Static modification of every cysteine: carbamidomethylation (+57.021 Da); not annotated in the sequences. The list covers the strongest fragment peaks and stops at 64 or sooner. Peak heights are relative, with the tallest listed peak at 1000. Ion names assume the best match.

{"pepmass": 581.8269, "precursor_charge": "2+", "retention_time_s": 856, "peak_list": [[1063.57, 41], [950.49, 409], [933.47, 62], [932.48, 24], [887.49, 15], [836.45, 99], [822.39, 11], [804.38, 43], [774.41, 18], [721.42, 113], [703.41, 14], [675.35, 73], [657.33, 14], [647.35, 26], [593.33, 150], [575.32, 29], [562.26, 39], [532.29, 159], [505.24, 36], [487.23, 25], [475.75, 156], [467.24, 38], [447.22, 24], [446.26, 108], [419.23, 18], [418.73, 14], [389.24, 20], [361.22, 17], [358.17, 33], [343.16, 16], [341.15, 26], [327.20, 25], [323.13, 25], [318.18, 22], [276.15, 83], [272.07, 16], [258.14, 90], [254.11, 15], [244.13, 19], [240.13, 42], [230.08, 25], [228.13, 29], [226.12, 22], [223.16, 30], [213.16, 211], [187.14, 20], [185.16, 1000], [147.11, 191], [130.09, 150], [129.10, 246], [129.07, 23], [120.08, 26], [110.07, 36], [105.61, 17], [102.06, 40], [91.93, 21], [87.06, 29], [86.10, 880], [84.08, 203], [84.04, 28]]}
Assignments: y1 at 147.11; y2 at 276.15; y3 at 389.24; y4 at 446.26; y5 at 593.33; y6 at 721.42; y6²⁺ at 361.22; y7 at 836.45; y7²⁺ at 418.73; y8 at 950.49; y8²⁺ at 475.75; y9 at 1063.57; y9²⁺ at 532.29; b2 at 213.16; b3 at 327.20; b7 at 774.41; b8 at 887.49; y1-H2O at 129.10; y1-NH3 at 130.09; y2-H2O at 258.14; y5-H2O at 575.32; y6-H2O at 703.41; y8-H2O at 932.48; y8-NH3 at 933.47; y8-NH3²⁺ at 467.24; a2 at 185.16; int. IN at 228.13; int. ND at 230.08; int. DK at 244.13; int. FGI at 318.18; int. IND at 343.16; int. NDK at 358.17; int. FGIE at 447.22; int. NDKF at 505.24; imm. E-H2O at 84.04; imm. K-NH3 at 84.08; imm. L/I at 86.10; imm. N at 87.06; imm. E at 102.06; imm. F at 120.08
Call: VINDKFGIEK
Probability: 0.99
Modified residues: none
Formula: C53H87N13O16
Explained intensity: 90%
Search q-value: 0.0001
Residues the ladder does not order: none

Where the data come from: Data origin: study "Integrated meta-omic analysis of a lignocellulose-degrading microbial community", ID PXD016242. Experimental condition: organism: SEM1b microbial consortium (Ruminiclostridium thermocellum, Coprothermobacter proteolyticus, Methanothermobacter thermautotrophicus and others); material: cells from culture; medium: spruce cellulose medium; time: 13 h. The digestion used trypsin. Note that the data were acquired on Q Exactive with HCD fragmentation.